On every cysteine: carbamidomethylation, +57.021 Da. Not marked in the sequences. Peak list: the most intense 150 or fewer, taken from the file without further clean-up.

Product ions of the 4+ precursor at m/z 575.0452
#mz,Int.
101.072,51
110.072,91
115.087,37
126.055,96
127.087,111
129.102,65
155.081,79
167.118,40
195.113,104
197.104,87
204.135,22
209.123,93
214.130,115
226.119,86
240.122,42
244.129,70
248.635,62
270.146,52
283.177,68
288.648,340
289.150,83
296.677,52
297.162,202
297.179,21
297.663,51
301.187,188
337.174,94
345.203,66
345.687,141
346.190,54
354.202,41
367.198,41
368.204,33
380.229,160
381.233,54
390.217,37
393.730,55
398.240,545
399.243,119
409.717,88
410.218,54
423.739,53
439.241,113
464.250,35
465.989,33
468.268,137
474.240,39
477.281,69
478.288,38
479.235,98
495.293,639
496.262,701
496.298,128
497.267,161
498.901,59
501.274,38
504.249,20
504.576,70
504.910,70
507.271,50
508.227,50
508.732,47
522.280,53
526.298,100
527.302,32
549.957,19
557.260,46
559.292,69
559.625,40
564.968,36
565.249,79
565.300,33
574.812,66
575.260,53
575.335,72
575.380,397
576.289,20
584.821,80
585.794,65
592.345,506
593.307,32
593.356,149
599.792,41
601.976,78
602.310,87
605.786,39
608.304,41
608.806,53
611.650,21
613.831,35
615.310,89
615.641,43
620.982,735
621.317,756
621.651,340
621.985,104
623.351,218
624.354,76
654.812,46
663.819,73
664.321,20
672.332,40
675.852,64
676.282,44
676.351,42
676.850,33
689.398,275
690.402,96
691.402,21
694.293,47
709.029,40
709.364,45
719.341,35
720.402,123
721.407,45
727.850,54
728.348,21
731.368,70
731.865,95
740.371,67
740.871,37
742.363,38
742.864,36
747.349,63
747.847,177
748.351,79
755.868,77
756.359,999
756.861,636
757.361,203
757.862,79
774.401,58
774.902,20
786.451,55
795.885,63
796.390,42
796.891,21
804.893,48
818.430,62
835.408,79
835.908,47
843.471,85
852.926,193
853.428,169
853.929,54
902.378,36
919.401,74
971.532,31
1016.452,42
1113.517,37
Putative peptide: GRPQGPPQQ[Deamidated]GGHQQGPPPPPPGK - 0.98
Molecular formula: C100H153N33O30 | From protein: Salivary acidic proline-rich phosphoprotein 1/2 (PRH1, P02810) | Location: 123-145 | Protein's organism: Homo sapiens | Residues whose order the peaks leave open: G1-R2, P3-Q4, G10-H12, G22-K23
Ions assigned: 101.072 imm. Q | 110.072 imm. H | 127.087 int(GP-CO) | 129.102 y1-H2O | 155.081 int(GP) | 167.118 int(PP-CO) | 195.113 int(PP) | 197.104 b2-NH3 | 204.135 y2 | 214.130 b2 | 226.119 int(PQ) | 240.122 b5-NH3^2 | 248.635 b5^2 | 283.177 y3-H2O | 288.648 b6-NH3^2 | 289.150 b6-NH3^2+i | 296.677 y6^2 | 297.162 b6^2 | 297.179 y6^2+i | 297.663 b6^2+i | 301.187 y3 | 337.174 b7-NH3^2 | 345.203 y7^2 | 345.687 b7^2 | 346.190 b7^2+i | 380.229 y4-H2O | 381.233 y4-H2O+i | 393.730 y8^2 | 398.240 y4 | 399.243 y4+i | 409.717 b8^2 | 410.218 b8^2+i | 439.241 b4 | 468.268 a5 | 474.240 b9^2 | 479.235 b5-NH3 | 495.293 y5 | 496.262 b5 | 496.298 y5+i | 497.267 b5+i | 504.576 b15^3 | 504.910 b15^3+i | 592.345 y6 | 599.792 b12^2 | 654.812 b13-H2O^2 | 663.819 b13^2 | 664.321 b13^2+i | 675.852 y14^2 | 676.351 y14^2+i | 676.850 y14^2+2i | 689.398 y7 | 690.402 y7+i | 691.402 y7+2i | 719.341 b14-NH3^2 | 727.850 b14^2 | 728.348 b14^2+i | 731.865 y15-NH3^2 | 740.371 y15^2 | 740.871 y15^2+i | 747.349 b15-H2O^2 | 747.847 b15-NH3^2 | 748.351 b15-NH3^2+i | 756.359 b15^2 | 756.861 b15^2+i | 757.361 b15^2+2i | 757.862 b15^2+3i | 786.451 y8 | 795.885 b16-H2O^2 | 796.390 b16-H2O^2+i | 796.891 b16-H2O^2+2i | 804.893 b16^2 | 818.430 b8 | 843.471 y9 | 852.926 y17^2 | 853.428 y17^2+i | 853.929 y17^2+2i | 971.532 y10

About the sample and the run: The sample derives from Homo sapiens. Sample details: material: stimulated saliva; extract: LysC and trypsin digest; method: nano-LC C18 reversed phase, Q Exactive HF, top12 DDA HCD. Enzymatic digestion was performed using trypsin. MS2 fragmentation method: HCD.